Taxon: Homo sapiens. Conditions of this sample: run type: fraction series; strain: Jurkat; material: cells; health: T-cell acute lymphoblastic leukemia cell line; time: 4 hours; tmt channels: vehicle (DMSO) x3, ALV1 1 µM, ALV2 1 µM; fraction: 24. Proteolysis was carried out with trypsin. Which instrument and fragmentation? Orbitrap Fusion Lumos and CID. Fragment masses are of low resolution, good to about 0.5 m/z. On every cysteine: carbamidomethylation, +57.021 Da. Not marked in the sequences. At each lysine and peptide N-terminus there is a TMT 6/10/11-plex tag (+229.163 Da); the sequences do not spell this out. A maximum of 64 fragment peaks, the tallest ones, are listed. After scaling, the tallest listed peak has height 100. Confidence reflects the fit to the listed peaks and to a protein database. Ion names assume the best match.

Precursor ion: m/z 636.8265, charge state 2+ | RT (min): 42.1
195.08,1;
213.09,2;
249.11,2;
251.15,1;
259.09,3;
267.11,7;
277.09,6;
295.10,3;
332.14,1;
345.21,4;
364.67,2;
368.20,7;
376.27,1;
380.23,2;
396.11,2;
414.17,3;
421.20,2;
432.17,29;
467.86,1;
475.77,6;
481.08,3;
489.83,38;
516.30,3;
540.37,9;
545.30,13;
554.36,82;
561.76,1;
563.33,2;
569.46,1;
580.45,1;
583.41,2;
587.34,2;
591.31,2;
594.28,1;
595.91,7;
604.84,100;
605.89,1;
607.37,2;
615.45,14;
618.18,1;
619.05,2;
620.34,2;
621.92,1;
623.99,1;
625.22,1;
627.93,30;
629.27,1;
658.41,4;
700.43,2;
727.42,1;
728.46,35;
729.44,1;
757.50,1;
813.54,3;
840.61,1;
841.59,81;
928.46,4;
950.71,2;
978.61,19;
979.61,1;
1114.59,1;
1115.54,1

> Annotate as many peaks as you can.
- y2 +EM(ox), 295.10
- y3 +H, 432.17
- y4 +L, 545.30
- y5 +L, 658.41
- y8 +GNV, 928.46
- b1 +D, 345.21
- b3 +GN, 516.30
- b4 +V, 615.45
- b5 +L, 728.46
- b6 +L, 841.59
- b7 +H, 978.61
- b7^2, 489.83
- b8^2 +E, 554.36
- y2-H2O, 277.09
- y3-H2O, 414.17
- a4, 587.34
- a6, 813.54
- precursor-H2O^2, 627.93
- b5 isotope, 729.44
- b7 isotope, 979.61

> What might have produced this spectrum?
* DGNVLLHEM(ox) [near certain, 99%]

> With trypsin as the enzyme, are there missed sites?
It has none.